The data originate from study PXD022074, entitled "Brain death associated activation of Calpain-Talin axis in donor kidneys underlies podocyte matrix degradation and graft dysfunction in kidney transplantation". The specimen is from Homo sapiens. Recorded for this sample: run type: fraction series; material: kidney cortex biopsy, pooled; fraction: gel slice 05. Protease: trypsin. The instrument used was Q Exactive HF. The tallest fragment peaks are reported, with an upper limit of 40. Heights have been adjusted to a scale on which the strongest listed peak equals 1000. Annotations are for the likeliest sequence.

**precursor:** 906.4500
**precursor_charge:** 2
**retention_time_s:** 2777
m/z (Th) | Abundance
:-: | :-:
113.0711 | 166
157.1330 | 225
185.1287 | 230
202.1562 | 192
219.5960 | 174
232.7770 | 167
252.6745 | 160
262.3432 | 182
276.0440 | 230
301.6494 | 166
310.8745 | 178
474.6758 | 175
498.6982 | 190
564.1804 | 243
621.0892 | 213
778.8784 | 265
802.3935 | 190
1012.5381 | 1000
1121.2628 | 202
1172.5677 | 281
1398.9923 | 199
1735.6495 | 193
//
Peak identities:
- 157.1330: a2
- 185.1287: b2
- 778.8784: y14++
- 802.3935: y7
- 1012.5381: y9
- 1172.5677: y10
Candidate peptides:
1. ALAPSAEC[Carbamidomethyl]PIAEENLAR | 90%
Elemental formula: C76H126N22O27S
Monoisotopic mass: 1810.8883 Da
Precursor mass error: -1.6 ppm
Intensity explained: 42%
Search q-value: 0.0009
Protein match: Germinal-center associated nuclear protein (MCM3AP, O60318)
Residues: 1278-1294
Species: Homo sapiens
Precursor neutral mass: 1810.885 Da
Residues whose order the peaks leave open: A1-L2, P4-E7, P9-I10, A11-R17